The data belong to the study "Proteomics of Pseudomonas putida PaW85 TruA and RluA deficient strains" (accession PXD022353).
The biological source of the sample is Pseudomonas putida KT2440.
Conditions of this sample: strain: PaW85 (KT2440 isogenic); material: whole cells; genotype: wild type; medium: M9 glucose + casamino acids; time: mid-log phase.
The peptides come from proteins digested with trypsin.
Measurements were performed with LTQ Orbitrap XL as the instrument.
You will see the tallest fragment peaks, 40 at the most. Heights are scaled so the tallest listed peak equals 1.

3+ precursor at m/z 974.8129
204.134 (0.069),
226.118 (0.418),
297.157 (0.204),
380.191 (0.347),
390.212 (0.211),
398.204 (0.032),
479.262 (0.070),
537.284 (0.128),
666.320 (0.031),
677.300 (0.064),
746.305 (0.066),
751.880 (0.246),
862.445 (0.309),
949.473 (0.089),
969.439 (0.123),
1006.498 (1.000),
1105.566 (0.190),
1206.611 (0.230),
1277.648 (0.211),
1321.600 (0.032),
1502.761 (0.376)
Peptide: VSMDMLSIDLTDVPQATVGSPVEFWGK 0.99
Formula: C130H204N30O42S2
Protein match: Alanine racemase, catabolic (dadX, Q88CB2)
Residues: 299-325
Organism: Pseudomonas putida
Fragment ions:
204.134 (0.069) "y2",
226.118 (0.418) "internal PQ",
297.157 (0.204) "internal PQA",
380.191 (0.347) "?",
390.212 (0.211) "y3",
398.204 (0.032) "internal PQAT",
479.262 (0.070) "?",
537.284 (0.128) "y4",
666.320 (0.031) "y5",
677.300 (0.064) "b6",
746.305 (0.066) "?",
751.880 (0.246) "y14++",
862.445 (0.309) "y7",
949.473 (0.089) "y8",
969.439 (0.123) "?",
1006.498 (1.000) "y9",
1105.566 (0.190) "y10",
1206.611 (0.230) "y11",
1277.648 (0.211) "y12",
1321.600 (0.032) "b12",
1502.761 (0.376) "y14"